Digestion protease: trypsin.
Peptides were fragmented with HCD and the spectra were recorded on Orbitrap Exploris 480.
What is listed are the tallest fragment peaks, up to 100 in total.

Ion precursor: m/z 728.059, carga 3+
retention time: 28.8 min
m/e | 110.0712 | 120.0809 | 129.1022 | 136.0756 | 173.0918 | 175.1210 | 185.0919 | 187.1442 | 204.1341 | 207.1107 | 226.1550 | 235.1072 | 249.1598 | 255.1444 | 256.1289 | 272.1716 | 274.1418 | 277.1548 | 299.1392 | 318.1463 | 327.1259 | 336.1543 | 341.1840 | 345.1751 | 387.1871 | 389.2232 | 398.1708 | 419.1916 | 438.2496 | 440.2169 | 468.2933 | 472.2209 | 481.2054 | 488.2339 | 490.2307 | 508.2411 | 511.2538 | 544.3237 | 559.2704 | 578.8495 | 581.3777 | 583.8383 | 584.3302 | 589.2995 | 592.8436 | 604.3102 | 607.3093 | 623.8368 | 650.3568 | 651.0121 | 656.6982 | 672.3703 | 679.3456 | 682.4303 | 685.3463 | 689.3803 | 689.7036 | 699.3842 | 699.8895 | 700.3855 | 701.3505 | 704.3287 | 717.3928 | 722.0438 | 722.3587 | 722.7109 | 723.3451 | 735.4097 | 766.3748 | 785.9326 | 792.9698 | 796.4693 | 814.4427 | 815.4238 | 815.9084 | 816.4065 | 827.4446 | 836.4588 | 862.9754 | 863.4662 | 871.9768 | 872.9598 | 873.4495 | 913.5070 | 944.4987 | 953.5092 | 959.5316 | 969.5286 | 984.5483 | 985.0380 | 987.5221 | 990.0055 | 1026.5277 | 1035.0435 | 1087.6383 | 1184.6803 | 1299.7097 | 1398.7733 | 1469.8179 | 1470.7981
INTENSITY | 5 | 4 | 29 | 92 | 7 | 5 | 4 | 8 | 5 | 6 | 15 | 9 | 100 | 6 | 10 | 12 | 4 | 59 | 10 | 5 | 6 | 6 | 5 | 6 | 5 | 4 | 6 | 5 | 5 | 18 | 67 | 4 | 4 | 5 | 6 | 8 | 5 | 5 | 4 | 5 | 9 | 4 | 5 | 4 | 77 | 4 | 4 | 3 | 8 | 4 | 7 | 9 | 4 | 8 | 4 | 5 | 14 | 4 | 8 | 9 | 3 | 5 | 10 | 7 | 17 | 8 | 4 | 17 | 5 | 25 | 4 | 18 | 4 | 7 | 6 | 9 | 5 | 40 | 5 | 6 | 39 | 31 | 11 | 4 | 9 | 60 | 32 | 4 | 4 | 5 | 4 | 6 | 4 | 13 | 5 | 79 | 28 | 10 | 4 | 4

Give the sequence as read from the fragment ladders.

The uncharged mass of the precursor at m/z 728.059 (3+) is 2181.155 Da.

y-ion ladder, read starting at the C-terminus, from H2O plus a proton (19.018):
y1 175.1210: +156.1032 = R
y2 272.1716: +97.0506 = P
y4 468.2933: +196.1217 = a gap, perhaps P + V
y5 581.3777: +113.0844 = L/I
y6 682.4303: +101.0526 = T
y7 796.4693: +114.0390 = N
y8 959.5316: +163.0623 = Y
y9 1087.6383: +128.1067 = K
y10 1184.6803: +97.0420 = P
y11 1299.7097: +115.0294 = D
y12 1398.7733: +99.0636 = V
y13 1469.8179: +71.0446 = A
How far from the last y ion to MH+? 712.34 = unidentified residues

b ladder (N-terminus first), start = proton (1.007):
b2 277.1548: +276.1475 = a gap, perhaps L/I + Y
b3 440.2169: +163.0621 = Y
b4 511.2538: +71.0369 = A

Across the two ladders, b 511.2538 to the complement of y 1469.8179: 202.10 = a gap consistent with T + T

Combined: [276.1475 Da]YA[202.10 Da]AVDPKYNTL[196.1217 Da]PR. These steps give only the mass of each gap. L is written for L/I.

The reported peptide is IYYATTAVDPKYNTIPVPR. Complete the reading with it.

The gap of 276.1475 is IY, calculated 276.147.
The gap of 202.10 is TT, calculated 202.095.
The gap of 196.1217 is PV, calculated 196.121.
Peptide mass: 2181.147 Da (calculated).

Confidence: very strong, 99%
Peak labels: 136.0756 [Y immonium]; 173.0918 [int AT]; 175.1210 [y1]; 226.1550 [int PK]; 235.1072 [int YA]; 249.1598 [a2]; 255.1444 [y2-NH3]; 256.1289 [int ATT-H2O]; 272.1716 [y2]; 274.1418 [int ATT]; 277.1548 [b2]; 318.1463 [int YAT-H2O]; 336.1543 [int YAT]; 341.1840 [int DPK]; 345.1751 [int ATTA]; 387.1871 [int TAVD]; 398.1708 [int YYA]; 440.2169 [b3]; 468.2933 [y4]; 511.2538 [b4]; 544.3237 [y9++]; 581.3777 [y5]; 583.8383 [y10-H2O++]; 584.3302 [y10-NH3++]; 592.8436 [y10++]; 604.3102 [int PKYNT]; 650.3568 [y11++]; 682.4303 [y6]; 685.3463 [b12-NH3++]; 699.8895 [y12++]; 700.3855 [y12++ iso1]; 717.3928 [int PKYNTI]; 735.4097 [y13++]; 766.3748 [b7-H2O]; 785.9326 [y14++]; 796.4693 [y7]; 827.4446 [y15-H2O++]; 836.4588 [y15++]; 862.9754 [y16-H2O++]; 863.4662 [y16-NH3++]; 871.9768 [y16++]; 944.4987 [y17-H2O++]; 953.5092 [y17++]; 959.5316 [y8]; 1026.5277 [y18-NH3++]; 1035.0435 [y18++]; 1087.6383 [y9]; 1184.6803 [y10]; 1299.7097 [y11]; 1398.7733 [y12]; 1469.8179 [y13]